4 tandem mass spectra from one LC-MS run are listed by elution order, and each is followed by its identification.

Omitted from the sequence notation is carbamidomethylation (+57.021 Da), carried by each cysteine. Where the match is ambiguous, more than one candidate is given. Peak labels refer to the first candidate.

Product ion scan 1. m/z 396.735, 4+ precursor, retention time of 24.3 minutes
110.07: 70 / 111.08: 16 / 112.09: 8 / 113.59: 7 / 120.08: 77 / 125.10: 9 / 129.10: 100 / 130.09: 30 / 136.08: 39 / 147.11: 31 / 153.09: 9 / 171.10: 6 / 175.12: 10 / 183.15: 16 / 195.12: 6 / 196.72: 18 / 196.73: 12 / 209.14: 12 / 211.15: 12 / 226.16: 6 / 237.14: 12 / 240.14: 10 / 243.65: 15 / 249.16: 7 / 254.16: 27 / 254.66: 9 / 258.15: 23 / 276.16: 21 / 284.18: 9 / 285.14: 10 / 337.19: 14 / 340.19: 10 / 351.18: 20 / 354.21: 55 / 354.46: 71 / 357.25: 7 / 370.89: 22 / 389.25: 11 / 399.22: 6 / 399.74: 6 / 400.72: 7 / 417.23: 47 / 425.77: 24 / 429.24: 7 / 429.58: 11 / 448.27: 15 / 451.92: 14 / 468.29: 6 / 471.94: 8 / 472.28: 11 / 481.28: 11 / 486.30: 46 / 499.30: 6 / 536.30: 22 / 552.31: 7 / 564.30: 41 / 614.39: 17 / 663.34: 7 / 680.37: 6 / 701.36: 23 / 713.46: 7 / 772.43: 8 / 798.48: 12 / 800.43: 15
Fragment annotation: y1 = 147.11; y2 = 276.16; y3 = 389.25; y4 = 486.30; y4^2 = 243.65; y5 = 614.39; y6 = 713.46; y7^2 = 425.77; y7^3 = 284.18; y8^2 = 499.30; y11^3 = 471.94; y11^4 = 354.21; y1-18 = 129.10; y1-17 = 130.09; y2-18 = 258.15; y4-18 = 468.29; int(PLE) = 340.19; int(RPY) = 417.23; int(RPYF) = 564.30; imm. H = 110.07; imm. R-17 = 112.09; imm. F = 120.08; imm. Y = 136.08; y11^4 M+1 = 354.46; y11^3 M+1 = 472.28
ID: (ac)-KRPYFHVKPLEK (0.99)
PTMs: acetylation on the N-terminus; Elemental formula: C76H118N20O17; Source protein: Pre-mRNA-processing factor 39 (PRPF39, Q86UA1); Residues: 339-350

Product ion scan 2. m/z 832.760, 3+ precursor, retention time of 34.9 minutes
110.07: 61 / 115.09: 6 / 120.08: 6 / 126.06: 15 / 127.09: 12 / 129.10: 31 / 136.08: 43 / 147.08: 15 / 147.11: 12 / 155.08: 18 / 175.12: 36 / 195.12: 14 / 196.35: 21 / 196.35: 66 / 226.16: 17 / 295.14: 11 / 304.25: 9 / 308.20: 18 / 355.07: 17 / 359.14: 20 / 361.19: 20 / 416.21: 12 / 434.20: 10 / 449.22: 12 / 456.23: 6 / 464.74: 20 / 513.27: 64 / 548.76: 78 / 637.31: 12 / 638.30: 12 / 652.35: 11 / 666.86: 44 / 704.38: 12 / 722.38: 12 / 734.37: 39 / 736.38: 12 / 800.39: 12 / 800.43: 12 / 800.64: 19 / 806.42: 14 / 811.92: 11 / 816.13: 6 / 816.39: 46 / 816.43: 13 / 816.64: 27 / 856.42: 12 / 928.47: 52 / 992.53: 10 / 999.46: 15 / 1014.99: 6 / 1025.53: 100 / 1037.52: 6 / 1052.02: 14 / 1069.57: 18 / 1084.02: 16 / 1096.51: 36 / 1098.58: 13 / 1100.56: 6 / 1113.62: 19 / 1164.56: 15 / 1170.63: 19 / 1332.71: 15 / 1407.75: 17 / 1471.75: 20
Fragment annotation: y1 = 147.08; y5 = 637.31; y6 = 734.37; y7^2 = 416.21; y8 = 928.47; y8^2 = 464.74; y9 = 1025.53; y9^2 = 513.27; y12 = 1332.71; y12^2 = 666.86; y19^2 = 992.53; y21^2 = 1069.57; b2 = 155.08; b4 = 359.14; b13 = 1164.56; b16 = 1471.75; b16^2 = 736.38; y8-17^2 = 456.23; b4-64 = 295.14; b6-64 = 449.22; b13-64 = 1100.56; b16-64 = 1407.75; a2 = 127.09; int(PP) = 195.12; int(PK) = 226.16; int(PPI) = 308.20; imm. H = 110.07
ID: GPM(ox)GPGPGQSGPKPPIPPPPPHQQQ (0.90)
PTMs: oxidation on M3; Elemental formula: C111H170N32O32S; Source protein: Splicing factor, proline- and glutamine-rich (SFPQ, P23246); Residues: 45-69

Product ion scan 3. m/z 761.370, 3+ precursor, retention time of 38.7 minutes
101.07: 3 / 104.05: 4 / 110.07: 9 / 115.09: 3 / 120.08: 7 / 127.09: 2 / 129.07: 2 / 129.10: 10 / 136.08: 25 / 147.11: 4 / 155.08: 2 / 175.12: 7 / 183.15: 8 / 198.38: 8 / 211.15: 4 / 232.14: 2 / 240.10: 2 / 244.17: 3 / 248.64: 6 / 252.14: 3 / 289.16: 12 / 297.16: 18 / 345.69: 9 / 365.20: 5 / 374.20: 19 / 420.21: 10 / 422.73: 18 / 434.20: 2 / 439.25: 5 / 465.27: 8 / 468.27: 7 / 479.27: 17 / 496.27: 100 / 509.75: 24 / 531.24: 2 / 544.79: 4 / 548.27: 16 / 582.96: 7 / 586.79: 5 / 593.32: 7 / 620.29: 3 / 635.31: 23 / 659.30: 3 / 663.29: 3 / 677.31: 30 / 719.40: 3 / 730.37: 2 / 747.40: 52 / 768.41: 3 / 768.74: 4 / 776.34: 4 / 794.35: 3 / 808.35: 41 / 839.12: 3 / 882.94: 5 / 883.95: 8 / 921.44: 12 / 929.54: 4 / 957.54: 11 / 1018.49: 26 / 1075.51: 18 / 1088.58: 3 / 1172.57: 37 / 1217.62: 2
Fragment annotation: y1 = 175.12; y2 = 232.14; y3 = 289.16; y4 = 420.21; y5 = 548.27; y6 = 677.31; y7 = 808.35; y8 = 921.44; y9 = 1018.49; y9^2 = 509.75; y10 = 1075.51; y11 = 1172.57; y11^2 = 586.79; y12^2 = 635.31; y5-17 = 531.24; y6-18 = 659.30; int(GPP) = 252.14; int(PGPLM) = 496.27; int(PPGPLM) = 593.32; imm. Q = 101.07; imm. M = 104.05; imm. F = 120.08
ID: GFGGGRRGGPGGPPGPLMEQMGGR (0.99)
PTMs: none; Elemental formula: C95H152N34O28S2; Source protein: RNA-binding protein EWS (EWSR1, Q01844); Residues: 609-632

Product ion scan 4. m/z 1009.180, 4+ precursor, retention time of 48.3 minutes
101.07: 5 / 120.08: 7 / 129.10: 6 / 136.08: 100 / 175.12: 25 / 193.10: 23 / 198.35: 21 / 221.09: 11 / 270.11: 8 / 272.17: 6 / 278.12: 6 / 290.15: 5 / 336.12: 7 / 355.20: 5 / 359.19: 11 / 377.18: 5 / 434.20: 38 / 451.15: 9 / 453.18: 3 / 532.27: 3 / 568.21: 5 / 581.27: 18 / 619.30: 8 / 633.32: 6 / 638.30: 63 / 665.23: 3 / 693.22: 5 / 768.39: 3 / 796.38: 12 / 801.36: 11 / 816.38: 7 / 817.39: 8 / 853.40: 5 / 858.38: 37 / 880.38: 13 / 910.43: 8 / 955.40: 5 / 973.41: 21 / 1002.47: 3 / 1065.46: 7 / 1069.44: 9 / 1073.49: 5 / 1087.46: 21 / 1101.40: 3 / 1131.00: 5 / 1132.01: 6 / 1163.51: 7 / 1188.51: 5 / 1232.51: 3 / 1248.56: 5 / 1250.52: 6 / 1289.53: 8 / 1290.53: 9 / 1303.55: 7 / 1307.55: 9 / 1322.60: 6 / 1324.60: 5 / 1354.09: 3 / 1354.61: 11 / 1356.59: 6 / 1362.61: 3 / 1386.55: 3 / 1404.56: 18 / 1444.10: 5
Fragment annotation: y1 = 175.12; y2 = 290.15; y3 = 377.18; y4 = 434.20; y5 = 581.27; y6 = 638.30; y7 = 801.36; y8 = 858.38; y9 = 973.41; y10 = 1087.46; y11 = 1250.52; y12 = 1307.55; y9-18 = 955.40; y10-18 = 1069.44; y11-18 = 1232.51; y12-18 = 1289.53; y13-17 = 1404.56; int(YG-28) = 193.10; int(YG) = 221.09; int(YN) = 278.12; int(GYD) = 336.12; int(GYDD) = 451.15; imm. F = 120.08; imm. Y = 136.08; y12-18 M+1 = 1290.53
ID: (carb)-GRGAGFERMRRGAYGGGYGGYDDYNGYNDGYGFGSDR (0.90)
PTMs: carbamylation on the N-terminus; Elemental formula: C172H237N55O58S; Source protein: Heterogeneous nuclear ribonucleoprotein H (HNRNPH1, P31943); Residues: 223-259

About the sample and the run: The sample was taken from Homo sapiens. Sample details: strain: HEK293; material: cells; fraction: 03. Fragmentation was carried out by HCD.